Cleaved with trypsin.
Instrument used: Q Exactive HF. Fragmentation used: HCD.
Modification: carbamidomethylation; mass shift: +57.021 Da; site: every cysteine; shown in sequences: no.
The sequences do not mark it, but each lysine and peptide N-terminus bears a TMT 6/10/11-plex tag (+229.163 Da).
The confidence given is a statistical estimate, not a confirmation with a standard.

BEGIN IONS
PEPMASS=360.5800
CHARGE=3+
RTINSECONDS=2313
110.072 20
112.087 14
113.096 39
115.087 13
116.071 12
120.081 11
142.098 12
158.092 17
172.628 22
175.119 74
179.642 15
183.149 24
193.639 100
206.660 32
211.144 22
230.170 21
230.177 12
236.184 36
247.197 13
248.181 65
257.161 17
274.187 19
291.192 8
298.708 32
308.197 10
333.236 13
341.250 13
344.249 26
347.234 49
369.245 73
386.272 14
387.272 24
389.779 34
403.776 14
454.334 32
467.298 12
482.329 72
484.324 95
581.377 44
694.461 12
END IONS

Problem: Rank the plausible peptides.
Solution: RLPPIVR
Confidence: 90%
Alternatives: RIPPLVR - 5%
Mass alone cannot separate the I and L versions.

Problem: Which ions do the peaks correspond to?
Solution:
112.09	imm. R-NH3
158.09	y1-NH3+
175.12	y1+
183.15	internal LP-CO
193.64	b1++
211.14	internal LP
230.17	tag ion
257.16	y2-NH3+
274.19	y2+
291.19	y5++
298.71	b3++
308.20	internal LPP
347.23	b4++
386.27	b1+
387.27	y3+
403.78	b5++
467.30	y4-NH3+
482.33	b2-NH3+
484.32	y4+
581.38	y5+
694.46	y6+

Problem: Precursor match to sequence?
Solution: Using the theoretical m/z of 360.5799, one obtains an error of +0.4 ppm.

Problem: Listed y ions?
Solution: y1, y2, y3, y4, y5 and y6.

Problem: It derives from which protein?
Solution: Spermine synthase (SMS, P52788), residues 110 to 116; the same sequence is also encoded elsewhere (other genes: 1).